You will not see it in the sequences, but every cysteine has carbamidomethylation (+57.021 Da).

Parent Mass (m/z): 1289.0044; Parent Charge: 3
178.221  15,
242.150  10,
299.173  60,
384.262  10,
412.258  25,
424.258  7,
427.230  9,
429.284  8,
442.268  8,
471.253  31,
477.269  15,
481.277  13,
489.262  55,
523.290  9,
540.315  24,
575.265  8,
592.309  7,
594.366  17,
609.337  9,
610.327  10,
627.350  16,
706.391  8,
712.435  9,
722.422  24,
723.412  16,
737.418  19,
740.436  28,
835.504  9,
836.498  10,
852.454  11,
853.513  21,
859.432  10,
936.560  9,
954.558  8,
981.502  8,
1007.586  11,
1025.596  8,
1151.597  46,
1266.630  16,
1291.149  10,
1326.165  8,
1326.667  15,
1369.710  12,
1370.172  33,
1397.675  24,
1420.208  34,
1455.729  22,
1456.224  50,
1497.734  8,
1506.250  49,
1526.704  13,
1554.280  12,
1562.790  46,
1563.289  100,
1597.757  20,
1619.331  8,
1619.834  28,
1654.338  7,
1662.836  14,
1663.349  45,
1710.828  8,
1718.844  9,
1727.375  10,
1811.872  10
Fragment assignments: 477.269 (y4); 737.418 (y6); 852.454 (y7); 981.502 (y8); 1151.597 (y10); 1266.630 (y11); 1397.675 (y12); 1526.704 (y13); 1597.757 (y14); 1710.828 (y15); 1811.872 (y16); 1326.165 (y24^2); 1420.208 (y26^2); 1455.729 (y27^2); 1506.250 (y28^2); 1562.790 (y29^2); 1619.331 (y30^2); 1662.836 (y31^2); 299.173 (b3); 412.258 (b4); 540.315 (b5); 627.350 (b6); 740.436 (b7); 853.513 (b8); 954.558 (b9); 1025.596 (b10); 1497.734 (y28-NH3^2); 1554.280 (y29-NH3^2); 1654.338 (y31-NH3^2); 523.290 (b5-NH3); 609.337 (b6-H2O); 610.327 (b6-NH3); 722.422 (b7-H2O); 723.412 (b7-NH3); 835.504 (b8-H2O); 836.498 (b8-NH3); 936.560 (b9-H2O); 1007.586 (b10-H2O); 384.262 (a4); 712.435 (a7); 242.150 (QL internal); 427.230 (GQLQ internal); 442.268 (LQSI internal); 1326.667 (y24^2 isotope); 1456.224 (y27^2 isotope); 1563.289 (y29^2 isotope); 1619.834 (y30^2 isotope); 1663.349 (y31^2 isotope)
Best match: LGQLQSIITATSANAELVLETLAEMDGLEDFLSKDK with an M+1 precursor
Posterior probability: 85%
Other contenders: something else (confidence 15%)
Modified residues: none
Molecular formula: C168H279N41O60S
Share of listed intensity explained: 79%
Order not fixed by the main ion series: L1-Q3, T11-S12, A13-E20, G27-L28, F31-L32, S33-K36

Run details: The enzyme used for digestion was trypsin. The spectra come from Orbitrap Fusion Lumos, and fragmentation was by HCD.